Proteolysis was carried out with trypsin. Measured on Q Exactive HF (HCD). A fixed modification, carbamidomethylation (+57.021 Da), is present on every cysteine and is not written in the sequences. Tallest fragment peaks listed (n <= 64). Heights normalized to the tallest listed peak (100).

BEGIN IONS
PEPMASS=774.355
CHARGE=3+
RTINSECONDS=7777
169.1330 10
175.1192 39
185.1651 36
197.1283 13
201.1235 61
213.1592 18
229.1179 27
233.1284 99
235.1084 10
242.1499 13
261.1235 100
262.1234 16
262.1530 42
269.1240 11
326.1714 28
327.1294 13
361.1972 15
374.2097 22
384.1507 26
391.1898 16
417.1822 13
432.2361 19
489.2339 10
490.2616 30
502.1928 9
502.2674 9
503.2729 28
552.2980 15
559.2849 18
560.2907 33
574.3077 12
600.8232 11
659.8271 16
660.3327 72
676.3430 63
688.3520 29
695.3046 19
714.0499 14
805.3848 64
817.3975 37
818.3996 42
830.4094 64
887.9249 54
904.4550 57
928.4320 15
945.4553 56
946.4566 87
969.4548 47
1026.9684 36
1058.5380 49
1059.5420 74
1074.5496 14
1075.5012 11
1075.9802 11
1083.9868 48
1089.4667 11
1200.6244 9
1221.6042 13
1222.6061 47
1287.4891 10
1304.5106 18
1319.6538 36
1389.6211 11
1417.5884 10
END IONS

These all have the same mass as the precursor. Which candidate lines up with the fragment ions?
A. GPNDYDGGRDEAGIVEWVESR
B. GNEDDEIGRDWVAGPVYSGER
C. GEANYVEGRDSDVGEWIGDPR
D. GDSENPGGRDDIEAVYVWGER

A, namely GPNDYDGGRDEAGIVEWVESR. Count the b and y ions that match: 17 for A, 2 for B, 1 for C and 3 for D.

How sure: 99%
Ion assignments: 830.4094 = y15++, 805.3848 = y6, 676.3430 = y5, 904.4550 = y7, 887.9249 = y16++, 1083.9868 = y19++, 969.4548 = y17++, 262.1530 = y2, 175.1192 = y1, 1026.9684 = y18++, 490.2616 = y4, 384.1507 = b4, 1304.5106 = b13, 391.1898 = y3, 1074.5496 = y9, 327.1294 = int(PND), 242.1499 = int(AGI), 269.1240 = b3, 1287.4891 = b13-NH3, 1417.5884 = b14
Another precursor seems to contribute: DLPYLQENAAAWR (2+, m/z 773.89): 229.1179 = b2, 326.1714 = b3, 361.1972 = y2, 432.2361 = y3, 489.2339 = b4, 503.2729 = y4, 574.3077 = y5, 688.3520 = y6, 817.3975 = y7, 945.4553 = y8, 1058.5380 = y9, 1221.6042 = y10